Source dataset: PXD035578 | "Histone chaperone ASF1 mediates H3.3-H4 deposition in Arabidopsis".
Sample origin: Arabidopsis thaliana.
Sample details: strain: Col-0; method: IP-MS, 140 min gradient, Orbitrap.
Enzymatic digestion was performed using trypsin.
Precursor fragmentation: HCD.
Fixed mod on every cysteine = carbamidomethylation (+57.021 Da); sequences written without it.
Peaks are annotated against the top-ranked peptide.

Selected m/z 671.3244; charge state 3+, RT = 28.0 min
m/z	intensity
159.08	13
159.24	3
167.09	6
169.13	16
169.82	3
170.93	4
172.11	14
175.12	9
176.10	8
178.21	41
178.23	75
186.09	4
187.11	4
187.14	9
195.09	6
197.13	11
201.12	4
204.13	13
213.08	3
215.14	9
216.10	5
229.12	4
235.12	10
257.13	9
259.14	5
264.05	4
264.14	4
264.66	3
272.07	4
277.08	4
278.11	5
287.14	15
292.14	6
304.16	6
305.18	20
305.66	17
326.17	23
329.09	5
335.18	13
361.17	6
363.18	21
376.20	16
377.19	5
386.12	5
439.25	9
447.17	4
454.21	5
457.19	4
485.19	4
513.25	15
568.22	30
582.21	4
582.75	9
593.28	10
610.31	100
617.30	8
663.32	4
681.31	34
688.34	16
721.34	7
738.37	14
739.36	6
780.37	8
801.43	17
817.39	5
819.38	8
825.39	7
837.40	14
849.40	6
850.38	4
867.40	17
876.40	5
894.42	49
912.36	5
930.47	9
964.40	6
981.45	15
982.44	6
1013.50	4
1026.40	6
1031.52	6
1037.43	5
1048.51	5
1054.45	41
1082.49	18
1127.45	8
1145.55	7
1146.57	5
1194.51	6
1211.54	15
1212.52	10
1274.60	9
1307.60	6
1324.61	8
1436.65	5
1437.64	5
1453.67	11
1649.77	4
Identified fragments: {"y5+": 610.31, "int PVE": 326.17, "b4+": 363.18, "y9+": 1082.49, "y5++": 305.66, "y7+": 867.40, "b8+": 801.43, "b7+": 688.34, "y3+": 376.20, "y10+": 1211.54, "y8+": 981.45, "y4+": 513.25, "y6+": 738.37, "a4+": 335.18, "y12+": 1453.67, "y5-NH3+": 593.28, "b9+": 930.47, "y4++": 257.13, "b12+": 1274.60, "y1+": 175.12, "int PVEI": 439.25, "y11+": 1324.61, "int PGHPVE": 617.30, "y6-NH3+": 721.34, "y14++": 825.39, "b11+": 1145.55, "int PGH": 292.14, "y7-H2O+": 849.40, "y11-NH3+": 1307.60, "y6-NH3++": 361.17, "y10-NH3+": 1194.51, "b10+": 1031.52, "y12-NH3+": 1436.65, "y7-NH3+": 850.38, "b10-H2O+": 1013.50, "y14+": 1649.77}
Peptide: APGHPVEIETNEQPHSNR (confident)
Precursor error: +0.3 ppm
Explained intensity: 42%
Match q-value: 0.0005
Observed mass: 2010.951 Da
Stretches of unproven order: A1-H4, P5-V6, S16-N17